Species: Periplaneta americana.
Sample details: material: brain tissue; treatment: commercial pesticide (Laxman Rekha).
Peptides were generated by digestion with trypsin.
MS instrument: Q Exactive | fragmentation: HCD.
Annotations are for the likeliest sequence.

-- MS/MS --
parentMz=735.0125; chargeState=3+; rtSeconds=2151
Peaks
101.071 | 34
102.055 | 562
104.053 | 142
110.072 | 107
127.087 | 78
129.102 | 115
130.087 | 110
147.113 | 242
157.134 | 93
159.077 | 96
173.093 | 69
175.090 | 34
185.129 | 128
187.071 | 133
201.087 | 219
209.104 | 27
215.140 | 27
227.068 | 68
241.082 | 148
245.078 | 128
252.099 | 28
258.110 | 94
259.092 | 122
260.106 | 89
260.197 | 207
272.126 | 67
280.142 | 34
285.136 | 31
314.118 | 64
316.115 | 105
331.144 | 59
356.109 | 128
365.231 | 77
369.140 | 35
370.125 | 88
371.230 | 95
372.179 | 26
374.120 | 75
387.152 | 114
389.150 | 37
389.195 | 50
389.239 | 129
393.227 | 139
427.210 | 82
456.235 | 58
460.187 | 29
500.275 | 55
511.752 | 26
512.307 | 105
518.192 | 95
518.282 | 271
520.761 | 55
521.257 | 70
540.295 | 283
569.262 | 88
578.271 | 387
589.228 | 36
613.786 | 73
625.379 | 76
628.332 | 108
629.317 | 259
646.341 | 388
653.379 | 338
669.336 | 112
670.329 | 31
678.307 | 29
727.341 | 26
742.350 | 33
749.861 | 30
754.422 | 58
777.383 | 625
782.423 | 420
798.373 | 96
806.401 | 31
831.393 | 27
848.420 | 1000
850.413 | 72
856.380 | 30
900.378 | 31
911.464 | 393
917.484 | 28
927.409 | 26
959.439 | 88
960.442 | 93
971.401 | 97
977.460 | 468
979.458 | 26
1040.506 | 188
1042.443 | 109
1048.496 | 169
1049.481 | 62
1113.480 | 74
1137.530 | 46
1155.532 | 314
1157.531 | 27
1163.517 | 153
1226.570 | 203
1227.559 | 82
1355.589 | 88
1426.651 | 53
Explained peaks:
mz,ion
147.113,y1 +K
260.197,y2 +L
389.239,y3 +E
518.282,y4 +E
646.341,y5 +Q
777.383,y6 +M
389.195,y6(2+)
848.420,y7 +A
977.460,y8 +E
1048.496,y9 +A
1163.517,y10 +D
185.129,b2 +IA
393.227,b4 +AH
540.295,b5 +F
653.379,b6 +L
782.423,b7 +E
911.464,b8 +E
456.235,b8(2+)
1040.506,b9 +E
520.761,b9(2+)
1155.532,b10 +D
578.271,b10(2+)
1226.570,b11 +A
613.786,b11(2+)
678.307,b12(2+) +E
1426.651,b13 +A
129.102,y1-H2O
130.087,y1-NH3
371.230,y3-H2O
500.275,y4-H2O
628.332,y5-H2O
629.317,y5-NH3
831.393,y7-NH3
960.442,y8-NH3
511.752,b9-H2O(2+)
1137.530,b10-H2O
569.262,b10-H2O(2+)
157.134,a2
365.231,a4
625.379,a6
754.422,a7
159.077,internal DA-CO
173.093,internal AE-CO
187.071,internal DA
201.087,internal AE
209.104,internal AH
227.068,internal ED-H2O
241.082,internal EE-H2O
245.078,internal ED
258.110,internal QE
259.092,internal EE
260.106,internal MQ
272.126,internal AEA
280.142,internal AAH
285.136,internal HF
316.115,internal EDA
331.144,internal AMQ
356.109,internal EED-H2O
369.140,internal QEE-H2O
372.179,internal LEE
374.120,internal EED
387.152,internal QEE
389.150,internal MQE
427.210,internal AAHF
460.187,internal EAMQ
518.192,internal MQEE
101.071,imm Q
102.055,imm E
104.053,imm M
110.072,imm H
Sequence: IAAHFLEEEDAEAMQEELK
Est. probability: 0.99
Modifications: none; Error: +0.3 ppm; Matched intensity: 86%; Bonds covered: 16 of 18; Precursor neutral mass: 2202.016 Da